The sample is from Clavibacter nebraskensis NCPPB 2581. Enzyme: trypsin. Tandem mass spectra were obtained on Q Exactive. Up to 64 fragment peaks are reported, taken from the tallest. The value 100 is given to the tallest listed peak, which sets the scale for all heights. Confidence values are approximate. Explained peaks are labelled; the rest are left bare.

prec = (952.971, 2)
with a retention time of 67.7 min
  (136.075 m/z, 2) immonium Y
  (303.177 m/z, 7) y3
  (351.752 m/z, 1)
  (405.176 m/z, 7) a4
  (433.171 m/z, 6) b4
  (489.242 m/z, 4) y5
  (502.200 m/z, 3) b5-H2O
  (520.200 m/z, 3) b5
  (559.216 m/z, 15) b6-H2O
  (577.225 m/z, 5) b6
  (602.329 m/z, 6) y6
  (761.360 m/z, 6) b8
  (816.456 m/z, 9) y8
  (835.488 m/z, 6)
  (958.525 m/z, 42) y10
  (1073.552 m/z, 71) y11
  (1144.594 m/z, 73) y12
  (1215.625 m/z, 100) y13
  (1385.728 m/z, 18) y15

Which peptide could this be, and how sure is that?
  (pyro)-QSAYSGLAADAATLLADGAR, secure

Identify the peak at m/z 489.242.
m/z 489.242 is y5: the last 5 residues (ADGAR), charge 1+.

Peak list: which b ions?
b4, b5, b6 and b8.

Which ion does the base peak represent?
m/z 1215.625 is due to y13, that is, the last 13 residues (AADAATLLADGAR), charge 1+.

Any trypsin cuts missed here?
Zero missed sites.